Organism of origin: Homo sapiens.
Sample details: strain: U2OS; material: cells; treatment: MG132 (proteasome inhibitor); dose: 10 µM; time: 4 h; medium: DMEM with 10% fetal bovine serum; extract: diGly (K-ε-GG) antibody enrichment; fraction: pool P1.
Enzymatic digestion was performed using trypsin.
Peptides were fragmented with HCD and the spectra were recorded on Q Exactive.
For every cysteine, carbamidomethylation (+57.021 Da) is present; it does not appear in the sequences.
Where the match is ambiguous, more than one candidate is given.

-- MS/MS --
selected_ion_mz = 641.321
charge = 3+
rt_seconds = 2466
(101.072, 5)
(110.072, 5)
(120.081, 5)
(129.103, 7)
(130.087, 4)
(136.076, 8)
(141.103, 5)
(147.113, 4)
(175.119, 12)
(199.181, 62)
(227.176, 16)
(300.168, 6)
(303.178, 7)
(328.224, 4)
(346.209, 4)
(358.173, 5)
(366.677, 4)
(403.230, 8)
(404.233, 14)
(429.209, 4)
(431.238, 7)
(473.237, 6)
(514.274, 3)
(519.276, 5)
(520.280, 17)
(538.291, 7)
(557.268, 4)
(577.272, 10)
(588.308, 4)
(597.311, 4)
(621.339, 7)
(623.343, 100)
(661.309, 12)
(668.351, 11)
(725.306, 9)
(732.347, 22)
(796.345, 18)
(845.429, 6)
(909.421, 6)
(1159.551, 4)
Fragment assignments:
m/z 101.072: imm(Q)
m/z 175.119: y1
m/z 199.181: a2
m/z 227.176: b2
m/z 303.178: y2
m/z 328.224: b3
m/z 429.209: int. K[+114.0429]DA
m/z 431.238: y3
m/z 473.237: int. TEK[+114.0429]
m/z 514.274: y4-CH4SO
m/z 557.268: int. K[+114.0429]DAQ
m/z 661.309: y5-CH4SO
m/z 725.306: y5
m/z 732.347: y6-CH4SO
m/z 796.345: y6
m/z 845.429: y7-CH4SO
m/z 909.421: y7
m/z 1159.551: y10-CH4SO
Proposed sequence: LLTEK[+114.0429]DAQIAM[+15.9949]M[+15.9949]QQR (99%)
Mods: a diglycine remnant of ubiquitin on K5, oxidation on M11 and oxidation on M12
Calculated mass: 1920.9397 Da
Intensity explained: 46%
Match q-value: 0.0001
Species: Homo sapiens
Precursor neutral mass: 1920.941 Da
Order not shown by the fragments: E4-Q8